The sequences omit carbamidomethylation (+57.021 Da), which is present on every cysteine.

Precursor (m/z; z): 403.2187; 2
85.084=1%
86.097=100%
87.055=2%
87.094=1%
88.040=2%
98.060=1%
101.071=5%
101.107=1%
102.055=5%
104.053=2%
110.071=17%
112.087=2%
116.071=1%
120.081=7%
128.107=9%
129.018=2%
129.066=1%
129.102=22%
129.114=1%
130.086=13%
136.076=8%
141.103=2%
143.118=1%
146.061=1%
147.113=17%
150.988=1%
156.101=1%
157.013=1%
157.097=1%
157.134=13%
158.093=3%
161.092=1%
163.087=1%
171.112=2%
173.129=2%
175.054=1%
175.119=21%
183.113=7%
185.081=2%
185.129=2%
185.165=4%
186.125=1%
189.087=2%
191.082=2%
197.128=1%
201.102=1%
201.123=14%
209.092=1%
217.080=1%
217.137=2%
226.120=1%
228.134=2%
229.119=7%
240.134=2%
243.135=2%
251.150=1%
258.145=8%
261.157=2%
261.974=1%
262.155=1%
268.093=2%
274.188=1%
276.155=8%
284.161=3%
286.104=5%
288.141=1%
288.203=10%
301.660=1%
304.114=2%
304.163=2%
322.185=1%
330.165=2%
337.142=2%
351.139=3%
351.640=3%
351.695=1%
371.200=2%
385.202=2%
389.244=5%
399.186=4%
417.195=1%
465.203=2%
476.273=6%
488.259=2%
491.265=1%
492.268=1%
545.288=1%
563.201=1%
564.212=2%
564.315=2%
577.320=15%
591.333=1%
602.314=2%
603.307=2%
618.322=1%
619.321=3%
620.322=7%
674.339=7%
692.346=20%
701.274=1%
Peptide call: LDTSLEK
Confidence in the match: 0.99
Chemical formula: C34H60N8O14
Calculated mass: 804.4229 Da
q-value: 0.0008
Ion assignments: y1 147.11; y2 276.16; y3 389.24; y4 476.27; y5 577.32; y6 692.35; b2 229.12; b3 330.17; b4 417.20; y1-H2O 129.10; y1-NH3 130.09; y2-H2O 258.15; y6-H2O 674.34; b4-H2O 399.19; a2 201.12; int TS-CO 161.09; int TS 189.09; int DT 217.08; int LE 243.14; int DTS-H2O 286.10; int DTS 304.11; Imm-L/I 86.10; Imm-D 88.04; Imm-K 101.11; Imm-E 102.06

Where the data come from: The biological source of the sample is Bombyx mori. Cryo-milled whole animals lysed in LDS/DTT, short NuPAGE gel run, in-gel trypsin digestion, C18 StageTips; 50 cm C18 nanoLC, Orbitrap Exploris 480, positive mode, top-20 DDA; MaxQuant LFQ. Sample details: material: whole animal; time: egg, freshly laid (white); stage: egg. Digestion protease: trypsin. The mass spectrometer used was Orbitrap Exploris 480, with HCD as the fragmentation method.